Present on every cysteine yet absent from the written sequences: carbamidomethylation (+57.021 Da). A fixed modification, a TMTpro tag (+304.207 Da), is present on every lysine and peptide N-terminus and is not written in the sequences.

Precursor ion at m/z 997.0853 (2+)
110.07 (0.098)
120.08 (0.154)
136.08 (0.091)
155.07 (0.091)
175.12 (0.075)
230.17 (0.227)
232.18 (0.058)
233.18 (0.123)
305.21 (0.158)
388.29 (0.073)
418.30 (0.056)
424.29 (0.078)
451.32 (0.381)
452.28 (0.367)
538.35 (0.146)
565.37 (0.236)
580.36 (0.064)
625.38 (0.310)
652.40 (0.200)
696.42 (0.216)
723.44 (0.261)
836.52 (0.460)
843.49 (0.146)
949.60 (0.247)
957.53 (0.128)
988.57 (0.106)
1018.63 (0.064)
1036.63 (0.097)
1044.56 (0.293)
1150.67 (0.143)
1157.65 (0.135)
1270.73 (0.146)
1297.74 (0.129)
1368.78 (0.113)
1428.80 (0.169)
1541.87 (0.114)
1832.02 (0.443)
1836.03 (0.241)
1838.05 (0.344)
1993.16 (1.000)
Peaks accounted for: y1 (451.32) | y2 (538.35) | y3 (625.38) | y4 (696.42) | y5 (843.49) | y6 (957.53) | y7 (1044.56) | y8 (1157.65) | y9 (1270.73) | y11 (1428.80) | b1 (452.28) | b2 (565.37) | b3 (652.40) | b4 (723.44) | b5 (836.52) | b6 (949.60) | b7 (1036.63) | b8 (1150.67) | b9 (1297.74) | b10 (1368.78) | b7-H2O (1018.63) | a1 (424.29) | prec-NH3++ (988.57) | prec (1993.16) | imm F (120.08) | whole tag (305.21)
ID: FLSALLSNFASSK - 0.99
PTMs: only the fixed ones | Calculated monoisotopic mass: 1992.1541 Da | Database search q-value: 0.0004 | Observed mass: 1992.156 Da

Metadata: The biological source of the sample is Python bivittatus. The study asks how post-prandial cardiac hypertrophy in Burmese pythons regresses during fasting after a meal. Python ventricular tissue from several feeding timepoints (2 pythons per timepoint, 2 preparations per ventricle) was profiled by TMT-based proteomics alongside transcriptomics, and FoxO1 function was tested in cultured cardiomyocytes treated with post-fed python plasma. The sample: material: heart ventricle tissue; mixed: pooled feeding timepoints (TMT multiplex). Digestion: trypsin. Mass spectrometer: Q Exactive HF-X. Note that fragments of known charge are reported as if singly charged.